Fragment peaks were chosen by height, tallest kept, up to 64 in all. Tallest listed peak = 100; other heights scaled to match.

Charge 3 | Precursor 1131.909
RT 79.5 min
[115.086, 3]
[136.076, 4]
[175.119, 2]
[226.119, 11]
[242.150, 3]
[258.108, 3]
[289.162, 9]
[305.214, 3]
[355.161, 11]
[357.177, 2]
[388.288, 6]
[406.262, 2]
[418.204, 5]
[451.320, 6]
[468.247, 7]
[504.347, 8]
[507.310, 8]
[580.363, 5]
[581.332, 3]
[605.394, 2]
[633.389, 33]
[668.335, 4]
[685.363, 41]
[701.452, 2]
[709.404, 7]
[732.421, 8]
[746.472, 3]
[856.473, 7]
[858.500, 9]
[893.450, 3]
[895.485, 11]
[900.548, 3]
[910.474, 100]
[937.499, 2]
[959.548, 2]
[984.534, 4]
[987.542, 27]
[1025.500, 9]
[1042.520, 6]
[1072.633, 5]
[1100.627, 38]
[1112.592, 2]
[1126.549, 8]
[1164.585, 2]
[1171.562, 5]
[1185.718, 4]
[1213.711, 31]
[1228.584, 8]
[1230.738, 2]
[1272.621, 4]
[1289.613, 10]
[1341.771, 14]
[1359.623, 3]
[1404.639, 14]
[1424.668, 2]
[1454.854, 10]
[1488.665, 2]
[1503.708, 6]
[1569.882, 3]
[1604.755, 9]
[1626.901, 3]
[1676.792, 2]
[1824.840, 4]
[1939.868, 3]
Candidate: K(+304.21)AEPQELLQLDGYTVDYTDPQPGLEGGR 99%
Chemical formula: C143[13C]7H234N36[15N]2O51
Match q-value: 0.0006
Source protein: Calcium-dependent secretion activator 1 (Cadps, Q62717)
Protein's organism: Rattus norvegicus
Measured neutral mass: 3392.705 Da
Stretches of unproven order: K1-A2, P4-Q5, P20-Q21, P22-L24
Peak labels: 175.12 [y_1]; 289.16 [y_3]; 418.20 [y_4]; 685.36 [y_7]; 910.47 [y_9]; 1025.50 [y_10]; 1126.55 [y_11]; 1289.61 [y_12]; 1404.64 [y_13]; 1503.71 [y_14]; 1604.76 [y_15]; 1824.84 [y_17]; 1939.87 [y_18]; 504.35 [b_2]; 633.39 [b_3]; 858.50 [b_5]; 987.54 [b_6]; 1100.63 [b_7]; 1213.71 [b_8]; 1341.77 [b_9]; 1454.85 [b_10]; 1569.88 [b_11]; 1626.90 [b_12]; 895.49 [b_13^2]; 668.34 [y_7-17]; 893.45 [y_9-17]; 937.50 [b_14-17^2]; 605.39 [a_3]; 959.55 [a_6]; 1072.63 [a_7]; 1185.72 [a_8]; 226.12 [int PQ]; 242.15 [int LQ]; 258.11 [int QE]; 355.16 [int EPQ]; 357.18 [int QLD]; 468.25 [int PQEL]; 581.33 [int PQELL]; 136.08 [imm Y]; 305.21 [intact tag]

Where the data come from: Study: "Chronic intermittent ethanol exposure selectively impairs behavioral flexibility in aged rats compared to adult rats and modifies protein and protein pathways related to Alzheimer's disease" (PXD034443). The sample was prepared from Rattus norvegicus. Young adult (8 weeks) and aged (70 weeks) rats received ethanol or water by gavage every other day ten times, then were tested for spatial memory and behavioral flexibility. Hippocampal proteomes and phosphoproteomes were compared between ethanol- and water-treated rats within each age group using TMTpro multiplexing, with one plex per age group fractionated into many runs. Conditions of this sample: material: hippocampus; time: young adult (8 weeks old at start); tmt mix: ethanol gavage and water gavage rats; fraction: 14. Digestion enzyme: trypsin. Acquired on Q Exactive HF.